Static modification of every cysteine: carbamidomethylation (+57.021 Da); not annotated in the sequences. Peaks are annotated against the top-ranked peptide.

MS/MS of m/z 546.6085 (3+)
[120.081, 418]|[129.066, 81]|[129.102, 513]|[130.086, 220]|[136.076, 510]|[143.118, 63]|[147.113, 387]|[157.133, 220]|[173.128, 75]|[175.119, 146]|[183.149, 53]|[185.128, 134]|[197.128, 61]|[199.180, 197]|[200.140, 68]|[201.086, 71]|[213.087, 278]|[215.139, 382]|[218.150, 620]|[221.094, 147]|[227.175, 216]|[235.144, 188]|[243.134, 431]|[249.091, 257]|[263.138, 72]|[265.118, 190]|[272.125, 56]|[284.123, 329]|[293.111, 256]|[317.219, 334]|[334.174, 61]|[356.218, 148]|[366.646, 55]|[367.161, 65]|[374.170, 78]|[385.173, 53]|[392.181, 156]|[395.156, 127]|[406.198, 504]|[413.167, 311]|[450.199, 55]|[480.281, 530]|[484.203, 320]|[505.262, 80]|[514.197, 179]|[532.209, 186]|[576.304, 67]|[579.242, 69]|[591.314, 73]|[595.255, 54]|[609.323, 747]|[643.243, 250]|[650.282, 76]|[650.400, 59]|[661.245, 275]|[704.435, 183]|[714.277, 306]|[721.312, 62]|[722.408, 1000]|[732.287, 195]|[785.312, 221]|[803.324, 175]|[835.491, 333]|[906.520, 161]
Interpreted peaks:
129.102,y1-H2O
130.086,y1-NH3
136.076,Y immonium
147.113,y1
157.133,internal AL-CO
185.128,internal AL
199.180,internal LL-CO
200.140,y2-H2O
201.086,internal AE
213.087,internal PD
215.139,internal LE-CO
218.150,y2
221.094,a2
227.175,internal LL
235.144,internal YV-CO
243.134,internal LE
249.091,b2
263.138,internal YV
265.118,internal EY-CO
272.125,internal AEA
284.123,internal PDA
293.111,internal EY
317.219,y3
334.174,internal YVA
356.218,internal LLE
374.170,internal EYV-H2O
385.173,internal TPDA
392.181,internal EYV
406.198,internal LEY
413.167,internal PDAE
480.281,y4
484.203,internal PDAEA
505.262,internal LEYV
514.197,b5-H2O
532.209,b5
591.314,y5-H2O
609.323,y5
643.243,b6-H2O
661.245,b6
714.277,b7-H2O
722.408,y6
732.287,b7
785.312,b8-H2O
803.324,b8
835.491,y7
Candidate: M(ox)TPDAEAALLEYVAK
Probability: 99%
Modified residues: oxidation on M1
Molecular formula: C72H116N16O25S
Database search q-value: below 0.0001

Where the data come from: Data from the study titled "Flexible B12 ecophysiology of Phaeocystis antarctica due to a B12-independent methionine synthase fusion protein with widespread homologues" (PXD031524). The analysed material came from Phaeocystis antarctica. Tryptic digests of culture proteins; trap and C18 reverse-phase nano-LC (140 min gradient) on a Q Exactive Orbitrap, data-dependent top-10 MS2, label-free. Digestion enzyme: trypsin. The spectra were recorded on Q Exactive.